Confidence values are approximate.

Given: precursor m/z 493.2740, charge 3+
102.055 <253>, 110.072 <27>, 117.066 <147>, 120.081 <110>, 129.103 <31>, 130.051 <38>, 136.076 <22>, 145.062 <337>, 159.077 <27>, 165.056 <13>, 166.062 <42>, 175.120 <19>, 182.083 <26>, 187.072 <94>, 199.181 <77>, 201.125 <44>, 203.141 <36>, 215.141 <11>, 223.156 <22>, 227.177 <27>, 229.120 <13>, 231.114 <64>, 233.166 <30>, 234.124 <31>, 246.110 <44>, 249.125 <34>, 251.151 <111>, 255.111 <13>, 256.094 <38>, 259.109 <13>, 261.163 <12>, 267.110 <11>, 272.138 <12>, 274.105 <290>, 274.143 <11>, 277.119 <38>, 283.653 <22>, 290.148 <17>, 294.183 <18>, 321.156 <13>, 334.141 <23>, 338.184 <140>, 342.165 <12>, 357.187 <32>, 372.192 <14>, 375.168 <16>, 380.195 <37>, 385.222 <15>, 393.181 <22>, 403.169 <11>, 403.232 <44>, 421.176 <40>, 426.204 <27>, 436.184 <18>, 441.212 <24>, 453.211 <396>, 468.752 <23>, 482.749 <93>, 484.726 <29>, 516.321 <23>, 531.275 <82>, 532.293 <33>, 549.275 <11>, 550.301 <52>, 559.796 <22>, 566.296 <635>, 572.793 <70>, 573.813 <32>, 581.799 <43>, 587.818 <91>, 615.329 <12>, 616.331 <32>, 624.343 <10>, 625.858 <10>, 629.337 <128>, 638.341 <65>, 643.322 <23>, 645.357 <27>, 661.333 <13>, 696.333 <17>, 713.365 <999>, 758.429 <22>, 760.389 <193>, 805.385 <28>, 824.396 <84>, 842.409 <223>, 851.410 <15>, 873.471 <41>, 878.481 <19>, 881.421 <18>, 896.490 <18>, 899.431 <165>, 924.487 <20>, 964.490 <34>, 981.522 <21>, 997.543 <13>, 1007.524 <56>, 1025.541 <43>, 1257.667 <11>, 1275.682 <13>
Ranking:
1. IHEEGERIPLTIA | 80%
Peak identities: y2 +IA at 203.141, b2 +IH at 251.151, b3 +E at 380.195, b7 at 851.410, b7++ at 426.204, b8 +I at 964.490, b8++ at 482.749, b9++ +P at 531.275, b10++ +L at 587.818, b11 +T at 1275.682, b11++ at 638.341, b11-H2O at 1257.667, b11-H2O++ at 629.337, a2 at 223.156, immonium E at 102.055, immonium H at 110.072

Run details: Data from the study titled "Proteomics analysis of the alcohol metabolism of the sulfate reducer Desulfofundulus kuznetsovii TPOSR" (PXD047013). The sample derives from Desulfofundulus sp. TPOSR. Sample details: strain: TPOSR (DSM 110707); genome: GCF_011393055.1; material: cells; time: mid-exponential phase. Proteolytic enzyme: trypsin. Peptides were fragmented with HCD and the spectra were recorded on Orbitrap Exploris 480.